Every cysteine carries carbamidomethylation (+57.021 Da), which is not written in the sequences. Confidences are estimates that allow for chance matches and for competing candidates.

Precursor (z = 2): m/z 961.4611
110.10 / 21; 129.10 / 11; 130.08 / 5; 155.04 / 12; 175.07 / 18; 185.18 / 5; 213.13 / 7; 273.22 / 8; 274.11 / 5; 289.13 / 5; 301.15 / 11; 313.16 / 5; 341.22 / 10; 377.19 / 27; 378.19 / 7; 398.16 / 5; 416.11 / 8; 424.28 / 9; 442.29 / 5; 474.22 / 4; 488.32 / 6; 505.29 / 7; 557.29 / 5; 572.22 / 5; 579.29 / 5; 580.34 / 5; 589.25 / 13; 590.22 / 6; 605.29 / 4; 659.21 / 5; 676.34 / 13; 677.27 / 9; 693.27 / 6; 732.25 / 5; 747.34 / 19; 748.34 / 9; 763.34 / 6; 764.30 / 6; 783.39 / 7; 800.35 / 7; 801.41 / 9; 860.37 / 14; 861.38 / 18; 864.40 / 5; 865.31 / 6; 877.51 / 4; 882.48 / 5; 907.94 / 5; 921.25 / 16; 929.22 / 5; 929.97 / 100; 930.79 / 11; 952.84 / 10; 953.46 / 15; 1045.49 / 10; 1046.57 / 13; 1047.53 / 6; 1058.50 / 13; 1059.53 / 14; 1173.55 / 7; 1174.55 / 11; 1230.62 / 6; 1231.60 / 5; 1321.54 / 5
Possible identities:
  (+26.02)-KGEM(+15.99)NFDVVIASPDAMR 0.85
Modifications: an acetaldehyde adduct on the N-terminus and oxidation on M4
Precursor error: +0.1 ppm
Intensity explained: 34%
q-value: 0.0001
Precursor neutral mass: 1920.908 Da
Residues whose order the peaks leave open: G2-E3, N5-F6, P13-D14, A15-M16
Assignments: 155.04 [b1]; 175.07 [y1]; 289.13 [y2-NH3]; 313.16 [a3]; 341.22 [b3]; 377.19 [y3]; 378.19 [y3+i]; 474.22 [y4-H2O]; 488.32 [b4]; 572.22 [y5-NH3]; 589.25 [y5]; 590.22 [y5+i]; 659.21 [y6-NH3]; 676.34 [y6]; 732.25 [b6-NH3]; 747.34 [y7]; 748.34 [y7+i]; 860.37 [y8]; 864.40 [b7]; 1045.49 [b9-NH3]; 1058.50 [y10]; 1173.55 [y11]

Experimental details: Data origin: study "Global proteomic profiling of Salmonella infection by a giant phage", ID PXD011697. Taxonomy: Salmonella phage SPN3US. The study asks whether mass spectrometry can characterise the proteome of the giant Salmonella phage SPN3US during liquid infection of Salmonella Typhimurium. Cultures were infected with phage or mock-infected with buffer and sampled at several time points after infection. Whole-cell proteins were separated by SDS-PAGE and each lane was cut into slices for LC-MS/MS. Sample conditions: material: cells; medium: M9CA medium with glucose. Digestion of the proteins employed trypsin. Data acquired on Orbitrap Fusion Lumos. Fragment tolerance: 0.5 m/z.